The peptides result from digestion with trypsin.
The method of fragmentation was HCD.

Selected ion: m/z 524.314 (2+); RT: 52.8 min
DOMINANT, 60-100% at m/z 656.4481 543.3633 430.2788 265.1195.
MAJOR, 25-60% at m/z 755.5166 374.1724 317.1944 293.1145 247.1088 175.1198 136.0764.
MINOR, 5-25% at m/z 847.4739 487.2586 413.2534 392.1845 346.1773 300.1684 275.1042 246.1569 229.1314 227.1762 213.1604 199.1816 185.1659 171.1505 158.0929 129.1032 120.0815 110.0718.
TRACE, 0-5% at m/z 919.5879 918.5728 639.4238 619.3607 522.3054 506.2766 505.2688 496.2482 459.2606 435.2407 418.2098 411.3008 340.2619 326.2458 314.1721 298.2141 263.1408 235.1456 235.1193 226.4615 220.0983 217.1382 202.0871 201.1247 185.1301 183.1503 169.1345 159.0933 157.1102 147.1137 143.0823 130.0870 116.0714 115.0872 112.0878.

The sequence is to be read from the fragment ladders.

Precursor m/z = 524.314, charge = 2+, neutral mass = 1046.613 Da.

y ladder as read from the C-terminus, with water plus a proton (19.018) as the base:
y1 175.1198: +156.1020 = R
y2 246.1569: +71.0371 = A
y3 317.1944: +71.0375 = A
y4 430.2788: +113.0844 = L/I
y5 543.3633: +113.0845 = L/I
y6 656.4481: +113.0848 = L/I
y7 755.5166: +99.0685 = V
y8 918.5728: +163.0562 = Y
Interval from the last y ion to the full peptide (MH+): 129.05 = E

Take a proton (1.007) as the start and read the b series from the N-terminus:
b2 293.1145: +292.1072 = a gap (could be E + Y, in either order)
b3 392.1845: +99.0700 = V
b4 505.2688: +113.0843 = L/I

Matched peptide: EYVLLLAAR. Calculated mass: 1046.612 Da. Telling L from I takes more than these masses.

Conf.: 0.99
Fragment assignments: 656.4481 [y6], 543.3633 [y5], 265.1195 [a2], 430.2788 [y4], 755.5166 [y7], 293.1145 [b2], 175.1198 [y1], 317.1944 [y3], 374.1724 [b3-H2O], 136.0764 [immonium Y], 275.1042 [b2-H2O], 227.1762 [int LL], 185.1659 [int VL-CO], 392.1845 [b3], 213.1604 [int VL], 199.1816 [int LL-CO], 300.1684 [y3-NH3], 246.1569 [y2], 487.2586 [b4-H2O], 229.1314 [y2-NH3], 158.0929 [y1-NH3], 413.2534 [y4-NH3], 235.1456 [int YV-CO], 326.2458 [int VLL], 115.0872 [int AA-CO], 263.1408 [int YV], 185.1301 [int LA], 112.0878 [immonium R-NH3], 298.2141 [int LLA], 340.2619 [int LLL], 918.5728 [y8], 157.1102 [y1-H2O], 411.3008 [int LLLA], 505.2688 [b4], 639.4238 [y6-NH3], 143.0823 [int AA]
Another precursor seems to contribute: VVDLLAPYR (2+, m/z 523.31): 314.1721 [b3], 506.2766 [y4], 619.3607 [y5], 847.4739 [y7]